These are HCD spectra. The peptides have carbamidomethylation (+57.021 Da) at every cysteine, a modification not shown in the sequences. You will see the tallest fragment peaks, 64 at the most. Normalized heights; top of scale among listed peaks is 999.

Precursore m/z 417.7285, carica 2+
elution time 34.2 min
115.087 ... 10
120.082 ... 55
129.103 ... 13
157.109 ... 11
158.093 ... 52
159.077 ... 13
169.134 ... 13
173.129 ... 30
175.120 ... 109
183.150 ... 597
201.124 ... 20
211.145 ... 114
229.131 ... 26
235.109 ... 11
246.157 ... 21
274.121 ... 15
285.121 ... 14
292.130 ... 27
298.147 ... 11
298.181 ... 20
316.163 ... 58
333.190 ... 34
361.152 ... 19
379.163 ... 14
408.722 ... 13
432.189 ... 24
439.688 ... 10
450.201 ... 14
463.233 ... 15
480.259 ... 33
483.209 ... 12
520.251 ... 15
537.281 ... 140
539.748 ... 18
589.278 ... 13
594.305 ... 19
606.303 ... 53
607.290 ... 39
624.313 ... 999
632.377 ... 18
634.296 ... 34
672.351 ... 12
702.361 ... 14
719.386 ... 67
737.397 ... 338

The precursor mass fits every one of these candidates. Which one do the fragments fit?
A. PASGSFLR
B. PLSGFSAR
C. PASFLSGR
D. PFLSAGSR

The answer is B, PLSGFSAR. Matches (b and y ions) = 2 for A, 9 for B, 2 for C and 2 for D.

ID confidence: 99%
Annotated peaks: 624.31 y6; 183.15 a2; 737.40 y7; 537.28 y5; 211.15 b2; 175.12 y1; 719.39 y7-H2O; 316.16 y3-NH3; 120.08 imm F; 606.30 y6-H2O; 158.09 y1-NH3; 607.29 y6-NH3; 333.19 y3; 480.26 y4; 173.13 internal LS-CO; 292.13 internal SGF; 229.13 y2-NH3; 246.16 y2; 298.18 b3; 201.12 internal LS; 520.25 y5-NH3; 274.12 internal SGF-H2O; 463.23 y4-NH3; 379.16 internal SGFS; 159.08 internal SA; 408.72 p-H2O(2+); 157.11 y1-H2O; 235.11 internal FS